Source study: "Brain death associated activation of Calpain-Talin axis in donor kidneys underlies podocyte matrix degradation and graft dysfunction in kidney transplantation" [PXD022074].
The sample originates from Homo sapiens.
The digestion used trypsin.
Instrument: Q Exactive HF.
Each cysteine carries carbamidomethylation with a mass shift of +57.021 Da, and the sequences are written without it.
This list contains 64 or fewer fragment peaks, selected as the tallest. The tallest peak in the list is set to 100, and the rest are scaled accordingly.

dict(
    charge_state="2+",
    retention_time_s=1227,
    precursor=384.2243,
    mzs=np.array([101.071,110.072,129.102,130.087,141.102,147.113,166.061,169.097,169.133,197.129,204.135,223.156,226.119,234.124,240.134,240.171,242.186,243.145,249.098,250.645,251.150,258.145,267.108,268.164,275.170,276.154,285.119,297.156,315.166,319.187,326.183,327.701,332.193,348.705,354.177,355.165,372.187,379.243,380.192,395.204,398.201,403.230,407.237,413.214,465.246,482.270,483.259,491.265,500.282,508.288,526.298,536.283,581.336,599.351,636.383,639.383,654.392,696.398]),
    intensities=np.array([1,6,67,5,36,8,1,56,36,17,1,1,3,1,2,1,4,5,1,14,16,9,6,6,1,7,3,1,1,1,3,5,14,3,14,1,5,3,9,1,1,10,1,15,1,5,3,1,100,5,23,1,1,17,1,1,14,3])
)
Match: APVPAGQK, very high
Mods: none | Theoretical neutral mass: 766.4337 Da | Error: +0.4 ppm | Bonds covered: 7 of 7 | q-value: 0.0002 | Stretches of unproven order: none
Annotation: imm(Q) (101.07); y1-H2O (129.10); y1-NH3 (130.09); a2 (141.10); y1 (147.11); b2 (169.10); int. PV-CO (169.13); int. PV (197.13); int. PAG (226.12); a3 (240.17); y5(2+) (250.65); y2-NH3 (258.15); b3 (268.16); y2 (275.17); y3-NH3 (315.17); y3 (332.19); y7(2+) (348.71); int. PAGQ (354.18); y4 (403.23); y5-NH3 (483.26); y5 (500.28); y6 (599.35); y7 (696.40)